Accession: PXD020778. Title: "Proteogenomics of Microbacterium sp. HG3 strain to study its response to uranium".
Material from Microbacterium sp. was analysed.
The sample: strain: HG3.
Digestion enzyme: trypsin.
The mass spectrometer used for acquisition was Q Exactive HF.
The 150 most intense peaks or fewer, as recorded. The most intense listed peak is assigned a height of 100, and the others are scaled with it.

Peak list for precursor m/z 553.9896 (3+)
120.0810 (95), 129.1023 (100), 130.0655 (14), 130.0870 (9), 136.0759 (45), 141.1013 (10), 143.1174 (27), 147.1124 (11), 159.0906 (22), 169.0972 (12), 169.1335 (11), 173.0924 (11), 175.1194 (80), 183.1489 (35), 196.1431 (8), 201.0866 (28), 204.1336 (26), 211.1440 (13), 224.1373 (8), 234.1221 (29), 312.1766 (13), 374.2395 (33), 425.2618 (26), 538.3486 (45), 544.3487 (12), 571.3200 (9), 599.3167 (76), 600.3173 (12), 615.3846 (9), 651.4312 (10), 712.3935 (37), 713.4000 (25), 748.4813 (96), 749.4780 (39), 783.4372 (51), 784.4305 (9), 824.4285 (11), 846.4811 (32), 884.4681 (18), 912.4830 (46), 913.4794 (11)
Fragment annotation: 175.1194 -> y1, 312.1766 -> y2, 425.2618 -> y3, 538.3486 -> y4, 651.4312 -> y5, 748.4813 -> y6, 599.3167 -> b5, 712.3935 -> b6, 783.4372 -> b7, 912.4830 -> b8, 571.3200 -> a5, 173.0924 -> EA-CO internal, 183.1489 -> PL-CO internal, 201.0866 -> EA internal, 211.1440 -> PL internal, 600.3173 -> b5 13C, 713.4000 -> b6 13C, 749.4780 -> y6 13C, 913.4794 -> b8 13C
Leading candidate: RIEAEIAEPLLLHR
How sure: confident
Not ruled out: none
Mass error: +0.1 ppm
Measured neutral mass: 1658.947 Da
Order not shown by the fragments: R1-E5